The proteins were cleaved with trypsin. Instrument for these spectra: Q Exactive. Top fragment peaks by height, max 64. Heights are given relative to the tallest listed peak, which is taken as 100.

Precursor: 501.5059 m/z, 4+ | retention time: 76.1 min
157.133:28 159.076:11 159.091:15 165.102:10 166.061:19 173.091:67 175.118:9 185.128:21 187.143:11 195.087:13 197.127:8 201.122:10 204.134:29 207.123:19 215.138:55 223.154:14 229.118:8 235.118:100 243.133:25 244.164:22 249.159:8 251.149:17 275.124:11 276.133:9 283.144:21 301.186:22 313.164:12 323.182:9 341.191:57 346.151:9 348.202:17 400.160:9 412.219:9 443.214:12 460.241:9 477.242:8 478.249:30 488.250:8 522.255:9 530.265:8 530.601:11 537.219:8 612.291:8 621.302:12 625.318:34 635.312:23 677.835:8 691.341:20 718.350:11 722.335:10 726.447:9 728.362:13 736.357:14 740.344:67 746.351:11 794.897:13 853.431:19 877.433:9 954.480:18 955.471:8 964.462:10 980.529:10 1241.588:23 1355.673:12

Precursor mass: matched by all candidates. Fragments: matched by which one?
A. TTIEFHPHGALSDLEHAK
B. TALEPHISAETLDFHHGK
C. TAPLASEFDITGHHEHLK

TALEPHISAETLDFHHGK, labeled B. Ion types: b and y; matched: 0 for A, 14 for B and 2 for C.

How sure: 0.99
Assigned peaks: b2 173.091, y2 204.134, y5^2 313.164, y3-H2O 323.182, y3 341.191, internal PHI 348.202, internal DFH 400.160, y4-H2O 460.241, internal LEPH 477.242, y4 478.249, y14^3 530.265, y14^3 iso1 530.601, internal DFHH 537.219, y11-H2O^2 612.291, y11^2 621.302, y5 625.318, internal PHISAE 635.312, y12^2 677.835, y6-H2O 722.335, y6 740.344, y14^2 794.897, y7 853.431, y8 954.480, y11 1241.588